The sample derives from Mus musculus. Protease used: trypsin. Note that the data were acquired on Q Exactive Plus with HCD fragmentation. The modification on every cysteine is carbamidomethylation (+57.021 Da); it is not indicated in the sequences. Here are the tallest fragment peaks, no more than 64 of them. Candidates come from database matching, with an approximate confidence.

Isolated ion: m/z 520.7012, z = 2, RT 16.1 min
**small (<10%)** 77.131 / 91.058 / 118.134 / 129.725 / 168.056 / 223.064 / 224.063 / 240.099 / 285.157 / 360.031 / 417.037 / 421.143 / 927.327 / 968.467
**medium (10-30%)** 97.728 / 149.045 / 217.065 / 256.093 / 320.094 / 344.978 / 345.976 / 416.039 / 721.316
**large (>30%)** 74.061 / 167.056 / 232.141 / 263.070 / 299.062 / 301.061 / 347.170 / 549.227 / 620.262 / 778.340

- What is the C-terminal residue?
  Arginine (R)

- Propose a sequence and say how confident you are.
  #1 M[Oxidation]DGTASDDGR (99%)

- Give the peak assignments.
  232.141: y2
347.170: y3
549.227: y5
620.262: y6
721.316: y7
778.340: y8
263.070: b2
320.094: b3
421.143: b4
256.093: b3-CH4SO
74.061: T immonium

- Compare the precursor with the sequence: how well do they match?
  The error is +0.2 ppm relative to the theoretical m/z of 520.7011.